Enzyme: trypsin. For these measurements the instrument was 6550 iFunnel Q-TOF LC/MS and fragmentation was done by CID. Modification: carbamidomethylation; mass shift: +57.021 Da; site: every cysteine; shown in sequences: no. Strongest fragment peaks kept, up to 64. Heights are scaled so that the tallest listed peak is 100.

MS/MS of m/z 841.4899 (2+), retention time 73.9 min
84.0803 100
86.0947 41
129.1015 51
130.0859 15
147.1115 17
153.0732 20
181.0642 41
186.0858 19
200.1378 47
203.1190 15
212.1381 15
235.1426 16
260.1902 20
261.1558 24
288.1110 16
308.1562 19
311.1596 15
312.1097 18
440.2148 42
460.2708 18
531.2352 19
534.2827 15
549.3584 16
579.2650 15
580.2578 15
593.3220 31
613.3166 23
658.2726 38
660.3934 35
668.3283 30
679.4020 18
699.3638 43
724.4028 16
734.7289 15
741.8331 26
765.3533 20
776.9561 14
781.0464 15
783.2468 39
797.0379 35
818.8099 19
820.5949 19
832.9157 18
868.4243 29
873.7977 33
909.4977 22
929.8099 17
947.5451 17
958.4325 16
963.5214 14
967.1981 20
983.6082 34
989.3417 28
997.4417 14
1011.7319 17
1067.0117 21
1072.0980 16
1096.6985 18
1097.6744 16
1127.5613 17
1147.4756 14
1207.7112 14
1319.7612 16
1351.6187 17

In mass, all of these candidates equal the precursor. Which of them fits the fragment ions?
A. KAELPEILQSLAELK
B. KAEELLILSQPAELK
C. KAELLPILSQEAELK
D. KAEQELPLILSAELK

D, that is, KAEQELPLILSAELK. Tally of matched b and y ions: 4 for A, 3 for B, 3 for C and 8 for D.

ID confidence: confident, 99%
Assignments: {"imm(K-NH3)": 84.0803, "y1-H2O": 129.1015, "b2": 200.1378, "b6": 699.3638, "b4-NH3": 440.2148, "imm(L/I)": 86.0947, "y6": 660.3934, "y9": 983.6082, "b8": 909.4977, "y2": 260.1902, "y4": 460.2708, "y10": 1096.6985, "y1": 147.1115, "y1-NH3": 130.0859, "y11-H2O": 1207.7112}